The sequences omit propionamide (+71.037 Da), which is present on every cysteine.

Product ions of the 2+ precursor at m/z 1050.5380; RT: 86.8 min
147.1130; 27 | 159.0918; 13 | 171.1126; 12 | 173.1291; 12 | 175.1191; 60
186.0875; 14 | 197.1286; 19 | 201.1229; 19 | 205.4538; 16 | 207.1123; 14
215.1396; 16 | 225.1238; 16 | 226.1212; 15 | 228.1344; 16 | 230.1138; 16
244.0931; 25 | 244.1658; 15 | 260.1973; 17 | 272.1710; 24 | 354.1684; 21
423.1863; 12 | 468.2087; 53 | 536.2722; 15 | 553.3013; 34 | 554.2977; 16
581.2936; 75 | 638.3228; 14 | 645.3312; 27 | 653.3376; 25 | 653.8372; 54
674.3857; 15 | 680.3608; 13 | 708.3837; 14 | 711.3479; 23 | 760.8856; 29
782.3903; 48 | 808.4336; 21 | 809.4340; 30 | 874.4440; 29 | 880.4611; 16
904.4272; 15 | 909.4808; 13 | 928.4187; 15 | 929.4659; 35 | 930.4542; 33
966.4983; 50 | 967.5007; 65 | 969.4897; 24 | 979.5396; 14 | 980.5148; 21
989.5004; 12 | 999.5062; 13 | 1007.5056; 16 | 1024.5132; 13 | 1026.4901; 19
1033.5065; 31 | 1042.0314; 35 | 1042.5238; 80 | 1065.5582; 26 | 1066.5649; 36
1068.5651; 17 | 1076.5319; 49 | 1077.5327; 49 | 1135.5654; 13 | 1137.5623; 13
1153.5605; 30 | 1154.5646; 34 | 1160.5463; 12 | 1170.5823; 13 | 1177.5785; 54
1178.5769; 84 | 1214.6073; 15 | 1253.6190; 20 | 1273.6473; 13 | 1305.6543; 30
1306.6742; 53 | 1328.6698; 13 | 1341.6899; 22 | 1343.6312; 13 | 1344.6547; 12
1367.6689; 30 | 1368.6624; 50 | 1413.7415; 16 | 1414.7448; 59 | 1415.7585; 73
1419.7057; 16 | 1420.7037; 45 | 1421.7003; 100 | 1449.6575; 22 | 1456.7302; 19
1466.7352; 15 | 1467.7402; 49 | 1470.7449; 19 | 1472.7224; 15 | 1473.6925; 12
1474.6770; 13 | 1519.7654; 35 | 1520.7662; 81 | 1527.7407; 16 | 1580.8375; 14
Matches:
- [-17.0265]-QIENIVDKTFFHQENVR [almost certain]
Precursor error: +8.5 ppm | Share of listed intensity explained: 26% | Bond coverage: 12 of 16 | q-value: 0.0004 | Protein match: Large subunit GTPase 1 homolog (LSG1, Q9H089) | Residues: 587-603 | Organism: Homo sapiens | Order not fixed by the main ion series: Q1-I2, Q13-V16
Marked peaks: y1+ at 175.1191, a2+ at 197.1286, b2-H2O+ at 207.1123, b2+ at 225.1238, b3+ at 354.1684, b4+ at 468.2087, a5+ at 553.3013, b5+ at 581.2936, y5+ at 645.3312, y10++ at 653.3376, b6+ at 680.3608, y6+ at 782.3903, y7+ at 929.4659, b9-NH3+ at 1007.5056, y8+ at 1076.5319, y8+ isotope at 1077.5327, b10-NH3+ at 1154.5646, y9-NH3+ at 1160.5463, y9+ at 1177.5785, y11+ at 1420.7037, y12+ at 1519.7654

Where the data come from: Species sampled: Homo sapiens. Recorded for this sample: material: anti-Flag immunoprecipitate from whole-cell lysate; extract: Flag affinity pull-down, SDS-PAGE gel bands. The proteins were cleaved with trypsin. The spectra come from Q Exactive HF, and fragmentation was by HCD.